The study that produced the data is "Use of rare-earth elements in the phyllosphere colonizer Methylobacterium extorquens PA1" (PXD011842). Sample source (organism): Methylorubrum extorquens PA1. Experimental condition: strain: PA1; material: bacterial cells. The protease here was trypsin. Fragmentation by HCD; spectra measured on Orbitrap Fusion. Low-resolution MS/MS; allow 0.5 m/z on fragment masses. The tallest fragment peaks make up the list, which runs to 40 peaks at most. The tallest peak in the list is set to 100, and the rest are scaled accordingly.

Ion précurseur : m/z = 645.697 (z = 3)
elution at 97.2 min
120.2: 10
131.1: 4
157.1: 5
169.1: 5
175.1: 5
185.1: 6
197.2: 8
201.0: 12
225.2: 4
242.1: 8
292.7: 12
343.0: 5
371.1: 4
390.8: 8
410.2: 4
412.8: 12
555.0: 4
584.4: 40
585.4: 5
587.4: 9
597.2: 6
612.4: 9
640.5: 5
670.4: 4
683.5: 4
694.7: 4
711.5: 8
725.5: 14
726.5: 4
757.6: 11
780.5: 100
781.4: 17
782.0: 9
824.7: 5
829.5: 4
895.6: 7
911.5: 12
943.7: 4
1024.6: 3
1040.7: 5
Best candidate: LQLADAIVAEMPVPQAIR (prob. 0.99)
Modifications: none
Chemical formula: C86H147N23O25S
Monoisotopic mass: 1934.0659 Da
Neutral mass: 1934.069 Da
Order not shown by the fragments: L1-Q2, L3-A6, P14-I17
What each peak is: 157.1 [y1-H2O], 175.1 [y1], 225.2 [b2-NH3], 242.1 [b2], 292.7 [y5 2+], 390.8 [y7 2+], 412.8 [b8 2+], 584.4 [y5], 585.4 [y5 isotope], 612.4 [b6], 683.5 [y6], 725.5 [b7], 726.5 [b7 isotope], 780.5 [y7], 781.4 [y7 isotope], 782.0 [y15-H2O 2+], 895.6 [b9], 911.5 [y8], 1024.6 [b10], 1040.7 [y9]